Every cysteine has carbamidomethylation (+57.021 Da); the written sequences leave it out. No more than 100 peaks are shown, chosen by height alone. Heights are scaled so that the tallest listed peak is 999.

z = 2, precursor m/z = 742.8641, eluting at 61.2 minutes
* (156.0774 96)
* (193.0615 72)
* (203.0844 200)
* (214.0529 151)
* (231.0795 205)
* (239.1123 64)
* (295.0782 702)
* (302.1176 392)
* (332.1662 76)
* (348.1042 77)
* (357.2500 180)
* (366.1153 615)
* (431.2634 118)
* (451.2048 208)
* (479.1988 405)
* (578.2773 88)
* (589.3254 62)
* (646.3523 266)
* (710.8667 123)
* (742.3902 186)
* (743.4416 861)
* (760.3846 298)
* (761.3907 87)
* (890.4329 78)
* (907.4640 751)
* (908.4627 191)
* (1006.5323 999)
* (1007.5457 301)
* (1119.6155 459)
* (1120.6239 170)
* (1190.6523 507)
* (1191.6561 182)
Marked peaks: y4 431.26 | y6 589.33 | y7 646.35 | y9 907.46 | y10 1006.53 | y11 1119.62 | y12 1190.65 | b2 295.08 | b3 366.12 | b4 479.20 | y9-NH3 890.43 | b2-CH4SO 231.08 | b3-CH4SO 302.12 | b3-H2O 348.10 | a4 451.20 | precursor-CH4SO(2+) 710.87 | int. M(ox)AI 332.17 | y9 isotope 908.46 | y11 isotope 1120.62 | y12 isotope 1191.66
Proposed sequence: M(ox)M(ox)AIVFNGSAGNIK
Estimated probability: 0.99
Modifications: oxidation on M1 and oxidation on M2
Elemental formula: C63H105N17O20S2
Monoisotopic mass: 1483.7163 Da
Error: -1.8 ppm
Share of listed intensity explained: 72%
Backbone bonds with an ion: 7 of 13
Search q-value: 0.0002
Taxon: Ramazzottius varieornatus
Stretches of unproven order: F6-N7, S9-A10, G11-K14

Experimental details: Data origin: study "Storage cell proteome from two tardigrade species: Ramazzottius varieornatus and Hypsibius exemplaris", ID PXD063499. The study covers Ramazzottius varieornatus and Hypsibius exemplaris. The peptides result from digestion with trypsin. The instrument in this experiment was Orbitrap Exploris 480; ions were fragmented by HCD.